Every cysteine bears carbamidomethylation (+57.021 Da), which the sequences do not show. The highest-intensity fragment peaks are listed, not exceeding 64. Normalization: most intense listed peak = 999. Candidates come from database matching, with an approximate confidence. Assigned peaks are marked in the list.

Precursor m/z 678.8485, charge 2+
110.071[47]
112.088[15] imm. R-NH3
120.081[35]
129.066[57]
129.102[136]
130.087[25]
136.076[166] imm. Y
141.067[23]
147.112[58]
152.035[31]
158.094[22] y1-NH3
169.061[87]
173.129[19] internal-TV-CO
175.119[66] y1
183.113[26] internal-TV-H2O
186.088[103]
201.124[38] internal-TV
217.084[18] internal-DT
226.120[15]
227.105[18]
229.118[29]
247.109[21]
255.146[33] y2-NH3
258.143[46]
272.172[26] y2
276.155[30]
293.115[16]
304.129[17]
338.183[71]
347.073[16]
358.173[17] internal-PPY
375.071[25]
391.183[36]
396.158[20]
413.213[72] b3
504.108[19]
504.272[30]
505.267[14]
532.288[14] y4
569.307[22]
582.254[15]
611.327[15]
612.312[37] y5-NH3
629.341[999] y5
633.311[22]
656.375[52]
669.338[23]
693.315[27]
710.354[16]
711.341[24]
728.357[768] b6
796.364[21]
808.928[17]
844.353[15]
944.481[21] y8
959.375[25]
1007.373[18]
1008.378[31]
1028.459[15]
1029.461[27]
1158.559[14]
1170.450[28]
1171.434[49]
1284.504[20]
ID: [Acetyl]-RVDTVDPPYPR, 85%
Modifications: acetylation on the N-terminus | Formula: C60H93N17O19 | Theoretical neutral mass: 1355.6834 Da | Precursor error: -0.7 ppm | Explained intensity: 61% | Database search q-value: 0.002 | Protein's organism: Homo sapiens | Order not shown by the fragments: R1-D3, T4-D6, P8-Y9

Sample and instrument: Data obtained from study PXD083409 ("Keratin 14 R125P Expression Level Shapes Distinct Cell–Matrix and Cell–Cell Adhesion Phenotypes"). Origin (species): Homo sapiens. Sample details: material: integrin adhesion complexes from keratinocytes; time: 72 h culture; extract: DTBP-crosslinked integrin adhesion complex isolation, in-gel trypsin digestion. Proteolytic enzyme: trypsin. What were the spectra measured on? Q Exactive HF.